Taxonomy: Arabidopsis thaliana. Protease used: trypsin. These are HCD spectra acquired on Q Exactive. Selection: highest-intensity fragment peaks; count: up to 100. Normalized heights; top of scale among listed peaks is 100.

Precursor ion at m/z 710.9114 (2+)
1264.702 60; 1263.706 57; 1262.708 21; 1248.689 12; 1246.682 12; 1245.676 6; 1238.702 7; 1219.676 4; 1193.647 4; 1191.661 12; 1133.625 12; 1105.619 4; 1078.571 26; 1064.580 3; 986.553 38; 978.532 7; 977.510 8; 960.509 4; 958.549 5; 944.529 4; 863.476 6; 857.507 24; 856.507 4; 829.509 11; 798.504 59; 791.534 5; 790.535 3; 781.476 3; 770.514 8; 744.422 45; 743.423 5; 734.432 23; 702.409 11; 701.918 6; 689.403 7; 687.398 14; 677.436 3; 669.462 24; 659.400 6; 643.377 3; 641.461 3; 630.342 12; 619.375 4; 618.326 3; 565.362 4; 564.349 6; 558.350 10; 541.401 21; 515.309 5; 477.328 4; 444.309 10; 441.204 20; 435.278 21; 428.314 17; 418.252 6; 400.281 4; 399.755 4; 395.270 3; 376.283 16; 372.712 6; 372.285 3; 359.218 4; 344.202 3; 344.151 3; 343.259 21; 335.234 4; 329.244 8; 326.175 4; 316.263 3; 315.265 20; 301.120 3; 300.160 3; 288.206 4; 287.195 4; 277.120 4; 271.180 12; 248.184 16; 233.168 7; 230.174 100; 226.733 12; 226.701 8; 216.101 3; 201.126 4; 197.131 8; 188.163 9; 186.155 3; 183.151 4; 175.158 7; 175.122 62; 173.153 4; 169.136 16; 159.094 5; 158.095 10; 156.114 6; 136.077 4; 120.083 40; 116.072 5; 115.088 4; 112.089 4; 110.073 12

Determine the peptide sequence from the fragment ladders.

The neutral mass is 1419.808 Da for the 2+ precursor at m/z 710.9114.

y series, reading in from the C-terminus, initial value water plus a proton (19.018):
y1 175.122: +156.104 = R
y2 288.206: +113.084 = L/I
y3 435.278: +147.072 = F
y 734.432: +299.154 = maybe L/I + W; order not shown
y 863.476: +129.044 = E
y 1078.571: +215.095 = maybe N + T, or Q + S; order not shown
From the end of the y ladder to the whole peptide (MH+): 342.24 = L/I with the terminal +229.16

Stepping through the b ions from the N-terminus, beginning from a proton (1.007):
b1 343.259: +342.252 = L/I with the terminal +229.16
b2 444.309: +101.050 = T
b3 558.350: +114.041 = N
b4 687.398: +129.048 = E
b5 744.422: +57.024 = G
b6 857.507: +113.085 = L/I
b7 986.553: +129.046 = E
b8 1133.625: +147.072 = F
Gap between the last b ion and the whole peptide (MH+, less water): 269.18 = maybe L/I + R; order not shown

Spectrum assigned to (tmt)-LTNEGIEFLR (calc. 1419.792 Da). These steps cannot tell L from I.

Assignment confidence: very strong
Fragment ions: 175.122 (y1); 288.206 (y2); 435.278 (y3); 734.432 (y6); 863.476 (y7); 1078.571 (y9); 343.259 (b1); 444.309 (b2); 558.350 (b3); 687.398 (b4); 744.422 (b5); 857.507 (b6); 986.553 (b7); 1133.625 (b8); 158.095 (y1-NH3); 271.180 (y2-NH3); 418.252 (y3-NH3); 659.400 (y5-H2O); 315.265 (a1); 829.509 (a6); 958.549 (a7); 1105.619 (a8); 300.160 (internal-EGI); 301.120 (internal-NEG); 112.089 (R-NH3 immonium); 120.083 (F immonium); 230.174 (tag ion); 316.263 (a1 isotope)